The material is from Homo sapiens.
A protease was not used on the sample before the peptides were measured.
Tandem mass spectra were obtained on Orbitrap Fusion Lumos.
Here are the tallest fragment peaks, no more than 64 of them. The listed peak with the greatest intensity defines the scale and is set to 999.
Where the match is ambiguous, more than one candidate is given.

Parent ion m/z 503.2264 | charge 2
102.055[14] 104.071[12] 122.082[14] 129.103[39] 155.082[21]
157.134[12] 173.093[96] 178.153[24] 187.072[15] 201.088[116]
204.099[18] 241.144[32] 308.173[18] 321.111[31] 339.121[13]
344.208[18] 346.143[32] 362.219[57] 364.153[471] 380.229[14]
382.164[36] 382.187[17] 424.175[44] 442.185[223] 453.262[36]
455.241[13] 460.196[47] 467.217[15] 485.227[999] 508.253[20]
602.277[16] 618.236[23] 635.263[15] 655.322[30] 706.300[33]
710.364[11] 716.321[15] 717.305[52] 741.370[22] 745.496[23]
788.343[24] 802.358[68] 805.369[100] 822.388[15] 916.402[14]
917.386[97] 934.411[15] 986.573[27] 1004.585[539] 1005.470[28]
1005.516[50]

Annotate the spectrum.
y2 +NA (204.099), y5 +HFM[Oxidation] (635.263), y6 +A (706.300), y7 +V (805.369), y8 +E (934.411), b2 +AE (201.088), b5 +VAH (508.253), b6 +F (655.322), b7 +M[Oxidation] (802.358), b8 +N (916.402), y2-NH3 (187.072), y5-NH3 (618.236), y7-CH4SO (741.370), y7-NH3 (788.343), y8-NH3 (917.386), a2 (173.093), imm(E) (102.055)

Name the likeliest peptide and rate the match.
AEVAHFM[Oxidation]NA
Probability correct: 99%
Runners-up: none found

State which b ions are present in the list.
b2, b5, b6, b7 and b8.